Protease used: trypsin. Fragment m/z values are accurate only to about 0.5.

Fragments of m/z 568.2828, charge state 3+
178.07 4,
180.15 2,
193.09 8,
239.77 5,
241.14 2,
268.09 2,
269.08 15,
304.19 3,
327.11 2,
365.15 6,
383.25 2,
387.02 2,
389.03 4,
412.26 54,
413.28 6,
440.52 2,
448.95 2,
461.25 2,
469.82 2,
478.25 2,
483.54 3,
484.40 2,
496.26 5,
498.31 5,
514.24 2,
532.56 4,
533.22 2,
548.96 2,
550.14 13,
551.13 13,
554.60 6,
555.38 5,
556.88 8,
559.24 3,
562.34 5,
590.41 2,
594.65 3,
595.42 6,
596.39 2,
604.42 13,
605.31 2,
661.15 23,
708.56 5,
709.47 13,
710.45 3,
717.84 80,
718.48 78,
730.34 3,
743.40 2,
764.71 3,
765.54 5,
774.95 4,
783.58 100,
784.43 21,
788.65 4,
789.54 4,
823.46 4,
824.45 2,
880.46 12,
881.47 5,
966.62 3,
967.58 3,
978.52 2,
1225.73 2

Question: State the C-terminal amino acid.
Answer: R (arginine).

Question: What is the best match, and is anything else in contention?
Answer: HMNLVLGDSEEFRR
Confidence in the match: very strong

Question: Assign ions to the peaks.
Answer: a2 241.14; b2 269.08; b3-H2O 365.15; b3 383.25; y6++ 412.26; y7++ 469.82; b4 496.26; y8++ 498.31; y4-NH3 590.41; b5 595.42; b5 M+1 596.39; y10++ or b11-H2O++ 604.42; y11++ 661.15; b6 708.56; y12++ 717.84; b7 765.54; y13++ 783.58; y6 823.46; y6 M+1 824.45; b8 880.46; b8 M+1 881.47; b11 1225.73

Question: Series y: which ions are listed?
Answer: y6, y7, y8, y11, y12 and y13.